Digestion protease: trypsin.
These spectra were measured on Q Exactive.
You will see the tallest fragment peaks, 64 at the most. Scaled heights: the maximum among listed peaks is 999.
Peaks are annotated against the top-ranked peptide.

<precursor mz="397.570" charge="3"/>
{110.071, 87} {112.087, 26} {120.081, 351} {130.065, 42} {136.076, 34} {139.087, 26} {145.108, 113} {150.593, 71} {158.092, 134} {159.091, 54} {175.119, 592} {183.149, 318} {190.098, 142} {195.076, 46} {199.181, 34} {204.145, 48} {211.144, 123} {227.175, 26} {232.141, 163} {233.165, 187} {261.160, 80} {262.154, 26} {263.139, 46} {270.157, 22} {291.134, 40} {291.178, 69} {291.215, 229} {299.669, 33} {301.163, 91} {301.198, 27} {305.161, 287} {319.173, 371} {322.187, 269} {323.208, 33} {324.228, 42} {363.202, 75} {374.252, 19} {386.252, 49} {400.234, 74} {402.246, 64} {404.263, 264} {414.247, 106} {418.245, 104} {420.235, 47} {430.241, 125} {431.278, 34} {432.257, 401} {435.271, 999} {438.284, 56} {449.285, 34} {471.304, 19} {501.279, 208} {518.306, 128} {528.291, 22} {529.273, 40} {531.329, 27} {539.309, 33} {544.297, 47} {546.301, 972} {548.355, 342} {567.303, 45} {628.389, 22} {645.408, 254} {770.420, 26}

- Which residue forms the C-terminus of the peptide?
  Arginine, i.e. R.

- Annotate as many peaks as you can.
  175.119: y1 +R | 322.187: y2 +F | 435.271: y3 +L | 548.355: y4 +I | 645.408: y5 +P | 323.208: y5 2+ | 232.141: b1 +(+144.10)-S | 319.173: b2 +S | 432.257: b3 +L | 546.301: b4 +N | 158.092: y1-NH3 | 305.161: y2-NH3 | 418.245: y3-NH3 | 531.329: y4-NH3 | 301.163: b2-H2O | 414.247: b3-H2O | 528.291: b4-H2O | 529.273: b4-NH3 | 204.145: a1 | 291.178: a2 | 404.263: a3 | 518.306: a4 | 183.149: internal-PI-CO | 199.181: internal-IL-CO | 211.144: internal-PI | 227.175: internal-IL | 233.165: internal-LF-CO | 261.160: internal-LF | 324.228: internal-PIL | 112.087: imm(R-NH3) | 120.081: imm(F) | 145.108: intact tag

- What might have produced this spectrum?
  * (+144.10)-SSLNPILFR - 99%

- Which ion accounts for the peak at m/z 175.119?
  m/z 175.119 is y1: the last residue (R), charge 1+.

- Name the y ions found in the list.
  y1, y2, y3, y4 and y5.